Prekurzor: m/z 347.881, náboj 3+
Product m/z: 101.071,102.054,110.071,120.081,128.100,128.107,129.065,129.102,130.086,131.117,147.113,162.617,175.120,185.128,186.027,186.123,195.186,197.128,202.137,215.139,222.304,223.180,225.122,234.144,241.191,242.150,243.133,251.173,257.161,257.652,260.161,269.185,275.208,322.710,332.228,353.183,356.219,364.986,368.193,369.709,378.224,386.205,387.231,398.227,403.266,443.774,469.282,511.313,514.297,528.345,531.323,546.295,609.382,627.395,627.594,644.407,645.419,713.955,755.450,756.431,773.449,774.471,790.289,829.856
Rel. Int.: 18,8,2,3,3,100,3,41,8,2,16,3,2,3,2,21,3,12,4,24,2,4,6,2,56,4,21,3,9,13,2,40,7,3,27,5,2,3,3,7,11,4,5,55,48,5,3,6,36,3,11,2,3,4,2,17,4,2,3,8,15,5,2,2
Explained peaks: {"147.113": "y1+ +K", "275.208": "y2+ +K", "332.228": "y3+ +G", "403.266": "y4+ +A", "202.137": "y4++", "531.323": "y5+ +Q", "644.407": "y6+ +L", "322.710": "y6++", "773.449": "y7+ +E", "387.231": "y7++", "443.774": "y8++ +I", "269.185": "b2+ +(+42.01)-LI", "398.227": "b3+ +E", "511.313": "b4+ +L", "129.102": "y1-H2O+", "130.086": "y1-NH3+", "514.297": "y5-NH3+", "257.652": "y5-NH3++", "756.431": "y7-NH3+", "378.224": "y7-H2O++", "251.173": "b2-H2O+", "128.107": "a1+", "241.191": "a2+", "129.065": "internal-AG", "186.123": "internal-GK", "215.139": "internal-IE-CO", "225.122": "internal-IE-H2O", "242.150": "internal-LQ", "243.133": "internal-IE", "257.161": "internal-AGK", "356.219": "internal-IEL", "101.071": "imm(Q)", "102.054": "imm(E)"}
Top candidate: (+42.01)-LIELQAGKK
Match probability: 0.99
Other candidates: nothing close
Modified residues: acetylation on the N-terminus
Formula: C47H84N12O14
Calculated mass: 1040.6230 Da
Intensity explained: 87%
From protein: Glucosidase 2 subunit beta (PRKCSH, P14314)
Protein positions: 159-167
Precursor neutral mass: 1040.621 Da
Residues whose order the peaks leave open: none

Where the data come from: The origin of the sample is Homo sapiens. Proteins were subjected to digestion with trypsin. Precursors were fragmented using HCD.